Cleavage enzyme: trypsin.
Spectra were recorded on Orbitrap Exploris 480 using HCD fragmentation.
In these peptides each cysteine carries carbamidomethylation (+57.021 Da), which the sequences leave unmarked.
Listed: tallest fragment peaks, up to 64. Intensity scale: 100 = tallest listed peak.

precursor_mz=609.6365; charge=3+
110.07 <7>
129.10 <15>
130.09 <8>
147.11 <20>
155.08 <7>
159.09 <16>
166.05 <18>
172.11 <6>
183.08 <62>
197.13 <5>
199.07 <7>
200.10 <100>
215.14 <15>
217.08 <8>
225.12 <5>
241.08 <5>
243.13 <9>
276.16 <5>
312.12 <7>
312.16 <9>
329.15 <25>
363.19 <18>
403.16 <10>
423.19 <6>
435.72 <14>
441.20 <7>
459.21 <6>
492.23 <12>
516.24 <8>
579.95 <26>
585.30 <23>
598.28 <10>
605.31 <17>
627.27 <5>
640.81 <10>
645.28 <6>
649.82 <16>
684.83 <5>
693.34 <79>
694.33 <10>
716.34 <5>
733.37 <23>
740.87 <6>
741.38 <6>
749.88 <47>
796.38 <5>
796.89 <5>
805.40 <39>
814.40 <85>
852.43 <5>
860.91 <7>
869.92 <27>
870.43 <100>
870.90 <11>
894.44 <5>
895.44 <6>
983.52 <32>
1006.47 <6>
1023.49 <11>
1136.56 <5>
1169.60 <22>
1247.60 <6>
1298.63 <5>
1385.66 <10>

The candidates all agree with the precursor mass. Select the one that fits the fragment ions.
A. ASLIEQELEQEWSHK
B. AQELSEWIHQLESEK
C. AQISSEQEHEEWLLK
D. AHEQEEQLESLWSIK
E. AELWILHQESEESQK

B fits best. Totals of matched b and y ions: 1 for A, 19 for B, 3 for C, 1 for D and 1 for E.

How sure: 99%
Annotation: 110.07 is imm H; 129.10 is y1-H2O; 130.09 is y1-NH3; 147.11 is y1; 159.09 is imm W; 172.11 is a2; 183.08 is b2-NH3; 199.07 is internal SE-H2O; 200.10 is b2; 215.14 is internal EL-CO; 217.08 is internal SE; 225.12 is internal EL-H2O; 243.13 is internal EL; 276.16 is y2; 312.12 is b3-NH3; 329.15 is b3; 363.19 is y3; 403.16 is internal SEW; 435.72 is y7++; 459.21 is internal ELSE; 492.23 is y4; 516.24 is internal LSEW; 585.30 is y9++; 605.31 is y5; 640.81 is y10-H2O++; 649.82 is y10++; 684.83 is y11-NH3++; 693.34 is y11++; 716.34 is y6-NH3; 733.37 is y6; 740.87 is y12-H2O++; 741.38 is y12-H2O++ isotope; 749.88 is y12++; 805.40 is y13-H2O++; 814.40 is y13++; 869.92 is y14-NH3++; 870.43 is y7; 983.52 is y8; 1169.60 is y9; 1298.63 is y10; 1385.66 is y11